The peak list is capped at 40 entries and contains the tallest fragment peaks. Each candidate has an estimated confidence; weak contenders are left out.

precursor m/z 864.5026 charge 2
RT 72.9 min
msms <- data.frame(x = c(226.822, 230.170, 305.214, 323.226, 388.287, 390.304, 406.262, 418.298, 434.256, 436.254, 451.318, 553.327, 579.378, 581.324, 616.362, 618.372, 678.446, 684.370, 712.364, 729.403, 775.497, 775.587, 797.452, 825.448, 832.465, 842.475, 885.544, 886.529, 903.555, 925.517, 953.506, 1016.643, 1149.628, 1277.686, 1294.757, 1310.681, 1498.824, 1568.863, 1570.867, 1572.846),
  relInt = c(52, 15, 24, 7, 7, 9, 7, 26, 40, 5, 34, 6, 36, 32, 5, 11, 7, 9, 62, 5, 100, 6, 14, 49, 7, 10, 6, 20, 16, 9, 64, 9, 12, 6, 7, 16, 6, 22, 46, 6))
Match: (tmtpro)-EFMIQPVGAK(tmtpro) [confident, 99%]
Formula: C67[13C]14H132N14[15N]4O20S | Calculated monoisotopic mass: 1726.9937 Da | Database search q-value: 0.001 | Observed mass: 1726.991 Da | Residues whose order the peaks leave open: G8-A9
Ion assignments: 305.214: cleaved tag | 406.262: a1 | 434.256: b1 | 451.318: y1 | 553.327: a2 | 579.378: y3 | 581.324: b2 | 678.446: y4 | 684.370: a3 | 712.364: b3 | 775.497: y5 | 797.452: a4 | 825.448: b4 | 886.529: y6-NH3 | 903.555: y6 | 925.517: a5 | 953.506: b5 | 1016.643: y7 | 1149.628: b7 | 1277.686: b9 | 1294.757: y9

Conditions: The digesting enzyme was trypsin. Instrument for these spectra: Orbitrap Fusion Lumos.